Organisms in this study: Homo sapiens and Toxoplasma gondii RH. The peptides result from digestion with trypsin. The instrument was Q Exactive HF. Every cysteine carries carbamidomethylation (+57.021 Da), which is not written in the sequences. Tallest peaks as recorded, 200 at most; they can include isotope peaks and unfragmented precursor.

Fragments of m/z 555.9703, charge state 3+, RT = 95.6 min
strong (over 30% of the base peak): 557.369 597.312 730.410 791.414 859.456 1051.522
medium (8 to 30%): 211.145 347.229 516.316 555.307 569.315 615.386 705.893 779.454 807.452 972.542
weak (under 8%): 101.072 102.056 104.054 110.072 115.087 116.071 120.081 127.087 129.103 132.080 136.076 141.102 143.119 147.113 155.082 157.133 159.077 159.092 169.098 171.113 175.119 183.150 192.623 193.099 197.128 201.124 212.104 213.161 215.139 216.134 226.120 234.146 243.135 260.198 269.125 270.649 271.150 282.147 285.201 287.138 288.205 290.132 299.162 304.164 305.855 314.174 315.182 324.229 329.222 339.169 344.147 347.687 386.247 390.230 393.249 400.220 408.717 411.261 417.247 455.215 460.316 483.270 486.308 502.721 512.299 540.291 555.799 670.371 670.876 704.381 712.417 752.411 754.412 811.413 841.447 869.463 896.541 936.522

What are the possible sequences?
RASPAGGPLEDVVIER (confidence 0.99)

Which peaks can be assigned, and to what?
m/z 597.312: b7
m/z 859.456: y7
m/z 730.410: y6
m/z 1051.522: b11
m/z 516.316: y4
m/z 615.386: y5
m/z 972.542: y8
m/z 779.454: a9
m/z 569.315: a7
m/z 807.452: b9
m/z 211.145: PL internal
m/z 540.291: b6
m/z 417.247: y3
m/z 841.447: y7-H2O
m/z 183.150: PL-CO internal
m/z 483.270: b5
m/z 175.119: y1
m/z 299.162: b7++
m/z 347.687: b8++
m/z 455.215: PLED internal
m/z 314.174: DVV internal
m/z 512.299: a6
m/z 304.164: y2
m/z 287.138: y2-NH3
m/z 213.161: VI internal
m/z 400.220: y3-NH3
m/z 226.120: PAG internal
m/z 315.182: b3
m/z 243.135: LE internal
m/z 215.139: LE-CO internal
m/z 344.147: EDV internal
m/z 270.649: b6++
m/z 169.098: PA internal
m/z 141.102: PA-CO internal
m/z 155.082: GP internal
m/z 102.056: imm E
m/z 212.104: GGP internal
m/z 127.087: GP-CO internal
m/z 159.077: AS internal

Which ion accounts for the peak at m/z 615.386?
The ion observed at m/z 615.386 is y5. It represents the last 5 residues (VVIER), charge 1+.

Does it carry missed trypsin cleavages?
Cleavage did not occur after R1; the total is 1.

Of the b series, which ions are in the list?
b3, b5, b6, b7, b8, b9 and b11.

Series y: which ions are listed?
y1, y2, y3, y4, y5, y6, y7 and y8.